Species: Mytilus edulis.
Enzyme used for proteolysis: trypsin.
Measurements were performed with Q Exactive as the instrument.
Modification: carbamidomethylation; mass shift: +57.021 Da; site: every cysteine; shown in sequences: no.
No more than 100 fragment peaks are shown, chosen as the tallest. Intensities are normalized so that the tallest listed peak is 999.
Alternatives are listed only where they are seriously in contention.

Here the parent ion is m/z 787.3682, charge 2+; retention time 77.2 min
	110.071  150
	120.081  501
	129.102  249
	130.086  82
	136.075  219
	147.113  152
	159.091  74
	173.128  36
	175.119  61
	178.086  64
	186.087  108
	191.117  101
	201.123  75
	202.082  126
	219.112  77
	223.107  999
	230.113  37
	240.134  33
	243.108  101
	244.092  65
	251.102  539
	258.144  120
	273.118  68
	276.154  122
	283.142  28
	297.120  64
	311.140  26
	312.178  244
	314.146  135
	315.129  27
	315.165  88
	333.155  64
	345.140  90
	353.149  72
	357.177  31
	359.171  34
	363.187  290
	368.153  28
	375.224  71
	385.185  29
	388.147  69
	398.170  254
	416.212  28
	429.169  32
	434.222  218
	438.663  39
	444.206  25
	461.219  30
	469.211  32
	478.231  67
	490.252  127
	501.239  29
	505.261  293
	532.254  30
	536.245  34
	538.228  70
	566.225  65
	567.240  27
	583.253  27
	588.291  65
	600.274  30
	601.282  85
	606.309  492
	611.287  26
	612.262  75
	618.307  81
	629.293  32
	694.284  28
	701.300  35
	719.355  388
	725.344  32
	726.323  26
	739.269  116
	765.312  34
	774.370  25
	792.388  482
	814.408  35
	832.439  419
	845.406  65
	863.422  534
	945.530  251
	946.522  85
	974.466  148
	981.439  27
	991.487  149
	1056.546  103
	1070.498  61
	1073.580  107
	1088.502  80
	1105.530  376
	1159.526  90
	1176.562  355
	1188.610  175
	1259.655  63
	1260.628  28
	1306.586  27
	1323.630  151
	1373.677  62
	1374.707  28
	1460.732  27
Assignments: 120.081 immonium F | 129.102 y1-H2O | 130.086 y1-NH3 | 136.075 immonium Y | 147.113 y1 | 159.091 immonium W | 186.087 internal AN | 191.117 internal FA-CO | 219.112 internal FA | 223.107 a2 | 230.113 internal AAS | 243.108 internal NQ | 251.102 b2 | 258.144 y2-H2O | 276.154 y2 | 283.142 internal YF-CO | 311.140 internal YF | 314.146 internal ANQ | 333.155 internal FAN | 359.171 internal AWT | 363.187 y3 | 385.185 internal ANQA | 398.170 b3 | 416.212 y4-H2O | 434.222 y4 | 469.211 b4 | 505.261 y5 | 566.225 b5-NH3 | 583.253 b5 | 606.309 y6 | 694.284 b6-NH3 | 765.312 b7-NH3 | 774.370 y7-H2O | 792.388 y7 | 863.422 y8 | 991.487 y9 | 1088.502 y10-NH3 | 1105.530 y10 | 1159.526 y11-NH3 | 1176.562 y11 | 1323.630 y12
Plausible peptides:
#1 SYFANQAWTAASEK - high, 99%
PTMs: none
Share of listed intensity explained: 63%
Cleavages seen: 12 of 13
Source protein: TSPAN13_31 (MEDL_23319, A0A8S3RJ06)
Neutral mass: 1572.722 Da
Stretches of unproven order: S1-Y2